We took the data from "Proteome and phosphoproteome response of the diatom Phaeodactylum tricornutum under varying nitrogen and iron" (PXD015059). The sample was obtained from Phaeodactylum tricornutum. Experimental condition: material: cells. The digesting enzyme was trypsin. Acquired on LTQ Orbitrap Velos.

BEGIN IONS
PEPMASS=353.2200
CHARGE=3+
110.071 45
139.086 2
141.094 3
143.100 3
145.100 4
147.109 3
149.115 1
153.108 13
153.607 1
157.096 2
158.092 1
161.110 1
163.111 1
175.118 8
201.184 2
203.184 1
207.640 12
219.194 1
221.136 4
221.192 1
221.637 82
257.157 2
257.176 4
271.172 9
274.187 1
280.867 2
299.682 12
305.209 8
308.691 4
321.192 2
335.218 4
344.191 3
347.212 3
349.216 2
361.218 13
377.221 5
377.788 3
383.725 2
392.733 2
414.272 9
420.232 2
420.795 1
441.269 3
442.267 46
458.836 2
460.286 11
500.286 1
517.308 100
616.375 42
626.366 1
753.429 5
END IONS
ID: (itraq8)-HVGVSVR
Probability: 0.99
Could also be: none in contention
Calculated mass: 1056.6347 Da
Error: +3.3 ppm
Bond coverage: 6 of 6
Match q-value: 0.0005
Source protein: Superoxide dismutase (PTTT1_LOCUS13902, A0A8J9S3M0)
Taxon: Phaeodactylum tricornutum
Residues whose order the peaks leave open: none
Fragment annotation:
110.071  Imm-H
157.096  int(VG)
158.092  y1-NH3
175.118  y1
221.637  b1 2+
257.157  y2-NH3
271.172  b2 2+
274.187  y2
299.682  b3 2+
305.209  cleaved tag
308.691  y6 2+
344.191  y3-NH3
347.212  prec-H2O 3+
349.216  b4 2+
361.218  y3
383.725  b5-H2O 2+
392.733  b5 2+
414.272  a1
442.267  b1
460.286  y4
517.308  y5
616.375  y6